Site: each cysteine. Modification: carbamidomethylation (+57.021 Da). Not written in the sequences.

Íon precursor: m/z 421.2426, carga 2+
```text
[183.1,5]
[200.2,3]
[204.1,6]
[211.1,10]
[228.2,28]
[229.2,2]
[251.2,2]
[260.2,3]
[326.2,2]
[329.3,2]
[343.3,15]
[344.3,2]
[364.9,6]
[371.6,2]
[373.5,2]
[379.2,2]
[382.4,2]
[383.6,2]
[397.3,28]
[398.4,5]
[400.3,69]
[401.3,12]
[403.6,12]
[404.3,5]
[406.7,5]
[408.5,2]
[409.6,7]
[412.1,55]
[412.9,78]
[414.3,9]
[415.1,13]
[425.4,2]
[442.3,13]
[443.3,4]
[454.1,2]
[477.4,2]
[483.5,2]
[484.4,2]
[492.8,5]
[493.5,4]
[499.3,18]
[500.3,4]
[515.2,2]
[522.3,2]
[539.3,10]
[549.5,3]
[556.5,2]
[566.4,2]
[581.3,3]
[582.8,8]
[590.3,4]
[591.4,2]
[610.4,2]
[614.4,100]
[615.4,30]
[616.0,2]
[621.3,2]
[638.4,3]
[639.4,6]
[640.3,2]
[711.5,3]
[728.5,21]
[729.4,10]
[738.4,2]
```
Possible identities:
1) LNDVPVGK (confidence 99%)
Calculated monoisotopic mass: 840.4705 Da
Error: +0.2 ppm
Matched intensity: 63%
Backbone bonds with an ion: 6 of 7
Observed mass: 840.471 Da
Fragment matches: 200.2 a2 | 204.1 y2 | 211.1 b2-NH3 | 228.2 b2 | 343.3 b3 | 400.3 y4 | 401.3 y4 iso1 | 412.1 parent-H2O++ | 414.3 a4 | 442.3 b4 | 443.3 b4 iso1 | 499.3 y5 | 500.3 y5 iso1 | 539.3 b5 | 610.4 a6 | 614.4 y6 | 615.4 y6 iso1 | 621.3 b6-NH3 | 638.4 b6 | 711.5 y7-NH3 | 728.5 y7 | 729.4 y7 iso1

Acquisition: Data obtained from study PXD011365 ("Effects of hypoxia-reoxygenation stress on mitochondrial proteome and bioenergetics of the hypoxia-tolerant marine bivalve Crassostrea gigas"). Source species: Magallana gigas. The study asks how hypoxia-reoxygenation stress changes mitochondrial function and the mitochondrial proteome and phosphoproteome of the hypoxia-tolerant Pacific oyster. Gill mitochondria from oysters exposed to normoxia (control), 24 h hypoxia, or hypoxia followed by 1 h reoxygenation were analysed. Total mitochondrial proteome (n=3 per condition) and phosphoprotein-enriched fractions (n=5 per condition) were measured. Sample conditions: material: gill mitochondria; extract: phosphoprotein-enriched mitochondrial proteins. The proteins were cleaved with trypsin. Low-resolution MS/MS; allow 0.5 m/z on fragment masses.